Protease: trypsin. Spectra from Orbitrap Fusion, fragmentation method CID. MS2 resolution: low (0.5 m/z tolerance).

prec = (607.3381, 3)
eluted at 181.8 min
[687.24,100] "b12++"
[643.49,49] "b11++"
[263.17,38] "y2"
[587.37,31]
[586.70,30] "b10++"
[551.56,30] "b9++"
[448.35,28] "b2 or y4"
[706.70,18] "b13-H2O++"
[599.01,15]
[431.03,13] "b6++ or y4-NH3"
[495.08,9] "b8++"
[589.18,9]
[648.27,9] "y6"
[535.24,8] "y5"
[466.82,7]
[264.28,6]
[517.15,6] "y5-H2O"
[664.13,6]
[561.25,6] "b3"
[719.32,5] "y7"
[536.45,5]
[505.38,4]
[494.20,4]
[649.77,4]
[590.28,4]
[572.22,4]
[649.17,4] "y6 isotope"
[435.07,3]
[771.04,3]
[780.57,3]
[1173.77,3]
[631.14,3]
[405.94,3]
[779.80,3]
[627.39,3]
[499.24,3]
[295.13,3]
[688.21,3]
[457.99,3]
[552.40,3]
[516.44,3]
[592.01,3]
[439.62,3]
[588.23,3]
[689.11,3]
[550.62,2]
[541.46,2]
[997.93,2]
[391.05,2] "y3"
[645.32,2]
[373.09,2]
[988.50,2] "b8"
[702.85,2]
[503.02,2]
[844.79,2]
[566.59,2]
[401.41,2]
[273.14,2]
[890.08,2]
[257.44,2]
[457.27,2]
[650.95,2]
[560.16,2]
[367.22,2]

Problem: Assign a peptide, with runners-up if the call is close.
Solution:
#1 [+229.1629]-AFIPMAAGLAISGQPF	confident, 99%